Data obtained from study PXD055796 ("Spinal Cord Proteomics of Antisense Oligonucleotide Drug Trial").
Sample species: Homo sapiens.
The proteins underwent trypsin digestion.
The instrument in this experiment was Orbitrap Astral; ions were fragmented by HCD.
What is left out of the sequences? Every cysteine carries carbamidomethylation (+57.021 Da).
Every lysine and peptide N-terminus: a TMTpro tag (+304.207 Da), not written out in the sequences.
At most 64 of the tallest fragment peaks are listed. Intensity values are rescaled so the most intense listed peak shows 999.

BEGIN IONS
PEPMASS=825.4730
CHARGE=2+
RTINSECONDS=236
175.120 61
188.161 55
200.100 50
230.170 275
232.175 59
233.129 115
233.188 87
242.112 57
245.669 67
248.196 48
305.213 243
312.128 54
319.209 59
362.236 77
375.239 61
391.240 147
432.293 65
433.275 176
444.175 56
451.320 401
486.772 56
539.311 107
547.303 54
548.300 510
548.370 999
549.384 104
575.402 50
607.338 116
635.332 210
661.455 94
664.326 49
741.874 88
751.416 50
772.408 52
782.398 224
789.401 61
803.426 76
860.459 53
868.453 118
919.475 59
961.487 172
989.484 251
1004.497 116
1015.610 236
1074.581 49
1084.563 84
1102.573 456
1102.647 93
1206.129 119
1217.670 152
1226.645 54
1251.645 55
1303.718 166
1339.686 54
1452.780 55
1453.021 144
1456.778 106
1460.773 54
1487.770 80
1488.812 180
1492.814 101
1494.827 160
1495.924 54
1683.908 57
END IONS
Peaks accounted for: [(451.32, "y1"), (548.37, "y2"), (661.46, "y3"), (1015.61, "y7"), (1102.65, "y8"), (1217.67, "y9"), (433.28, "b1"), (548.30, "b2"), (635.33, "b3"), (803.43, "b5"), (989.48, "b7"), (1102.57, "b8"), (1084.56, "b8-H2O"), (607.34, "a3"), (961.49, "a7"), (1074.58, "a8"), (305.21, "cleaved tag")]
ID: QDSPAGELPK (high)
Chemical formula: C60[13C]14H122N14[15N]4O23; Theoretical neutral mass: 1648.9281 Da; Error: +2.0 ppm; Share of listed intensity explained: 51%; Protein match: Matrilin-2 (MATN2, O00339); Location: 845-854; Organism: Homo sapiens; Neutral mass: 1648.931 Da; Order not fixed by the main ion series: P4-A5, G6-E7